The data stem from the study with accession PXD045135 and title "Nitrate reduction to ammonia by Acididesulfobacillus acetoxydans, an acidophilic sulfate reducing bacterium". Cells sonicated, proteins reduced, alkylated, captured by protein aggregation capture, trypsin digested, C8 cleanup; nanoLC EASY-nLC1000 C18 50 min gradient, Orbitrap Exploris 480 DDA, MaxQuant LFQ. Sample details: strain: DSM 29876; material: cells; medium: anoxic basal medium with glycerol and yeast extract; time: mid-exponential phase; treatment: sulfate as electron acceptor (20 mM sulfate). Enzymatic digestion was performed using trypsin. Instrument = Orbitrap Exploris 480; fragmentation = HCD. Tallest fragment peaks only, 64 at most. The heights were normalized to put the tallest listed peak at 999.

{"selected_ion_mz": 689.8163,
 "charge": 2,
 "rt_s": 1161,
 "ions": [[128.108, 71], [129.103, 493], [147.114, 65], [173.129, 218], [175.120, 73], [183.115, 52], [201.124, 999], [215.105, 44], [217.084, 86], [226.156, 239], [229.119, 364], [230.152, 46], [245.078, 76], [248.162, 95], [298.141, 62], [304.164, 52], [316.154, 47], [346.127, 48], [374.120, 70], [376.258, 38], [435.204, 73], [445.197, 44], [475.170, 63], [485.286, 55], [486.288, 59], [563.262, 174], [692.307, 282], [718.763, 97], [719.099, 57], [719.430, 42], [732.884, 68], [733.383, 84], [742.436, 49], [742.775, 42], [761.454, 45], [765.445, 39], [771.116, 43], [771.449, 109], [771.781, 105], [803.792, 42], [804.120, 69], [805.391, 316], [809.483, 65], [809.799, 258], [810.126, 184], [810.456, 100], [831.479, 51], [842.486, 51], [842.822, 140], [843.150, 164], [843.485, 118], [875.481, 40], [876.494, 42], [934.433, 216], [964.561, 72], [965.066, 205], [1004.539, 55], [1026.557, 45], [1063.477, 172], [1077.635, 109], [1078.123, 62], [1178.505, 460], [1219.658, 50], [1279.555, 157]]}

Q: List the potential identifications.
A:
1. VTDEELEQMER (prob. 99%)

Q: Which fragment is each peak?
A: 173.129 is a2; 175.120 is y1; 183.115 is b2-H2O; 201.124 is b2; 217.084 is int. TD; 245.078 is int. DE; 298.141 is b3-H2O; 304.164 is y2; 316.154 is b3; 346.127 is int. TDE; 374.120 is int. DEE; 435.204 is y3; 445.197 is b4; 475.170 is int. TDEE; 563.262 is y4; 692.307 is y5; 805.391 is y6; 934.433 is y7; 1063.477 is y8; 1178.505 is y9; 1279.555 is y10

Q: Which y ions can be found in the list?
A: y1, y2, y3, y4, y5, y6, y7, y8, y9 and y10.

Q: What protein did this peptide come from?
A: FCD domain protein (DEACI_0522, A0A8S0W1U0), residues 108 to 118.